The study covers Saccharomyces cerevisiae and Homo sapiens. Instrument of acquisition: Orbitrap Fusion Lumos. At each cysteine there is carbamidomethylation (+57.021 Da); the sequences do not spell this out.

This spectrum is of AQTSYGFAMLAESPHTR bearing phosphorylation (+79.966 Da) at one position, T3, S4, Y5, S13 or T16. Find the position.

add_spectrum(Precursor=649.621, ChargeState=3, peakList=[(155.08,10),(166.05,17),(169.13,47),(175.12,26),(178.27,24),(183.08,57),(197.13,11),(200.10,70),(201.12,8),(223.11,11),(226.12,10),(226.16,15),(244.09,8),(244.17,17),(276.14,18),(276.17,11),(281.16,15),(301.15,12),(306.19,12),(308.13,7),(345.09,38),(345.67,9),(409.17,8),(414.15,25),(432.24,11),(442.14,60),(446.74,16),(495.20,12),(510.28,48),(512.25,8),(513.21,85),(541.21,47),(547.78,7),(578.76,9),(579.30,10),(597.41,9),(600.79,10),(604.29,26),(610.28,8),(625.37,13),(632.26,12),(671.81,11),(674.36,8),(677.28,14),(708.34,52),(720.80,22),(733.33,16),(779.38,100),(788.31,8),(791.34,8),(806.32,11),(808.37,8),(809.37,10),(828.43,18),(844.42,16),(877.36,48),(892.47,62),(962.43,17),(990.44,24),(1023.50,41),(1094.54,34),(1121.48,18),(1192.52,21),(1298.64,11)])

y_2 at 276.17 and y_4 at 510.28 will fit S13 but will not fit T16. S13 fits y_7 at 877.36, y_8 at 990.44 and y_10 at 1192.52; the alternative, Y5, fails to. The modification must be on S13, not on S4, to fit y_7 at 877.36, y_8 at 990.44 and y_10 at 1192.52. It is on S13, making the peptide AQTSYGFAMLAES[Phospho]PHTR.

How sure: 99%
Marked peaks:
175.12  y_1
276.17  y_2
510.28  y_4
677.28  y_5
806.32  y_6
877.36  y_7
990.44  y_8
1121.48  y_9
1192.52  y_10
200.10  b_2
301.15  b_3
579.30  y_5-98
708.34  y_6-98
788.31  y_6-18
779.38  y_7-98
892.47  y_8-98
446.74  y_8-98^2
1023.50  y_9-98
512.25  y_9-98^2
1094.54  y_10-98
547.78  y_10-98^2
1298.64  y_12-98
183.08  b_2-17
276.14  int. GFA
308.13  int. SYG
409.17  int. TSYG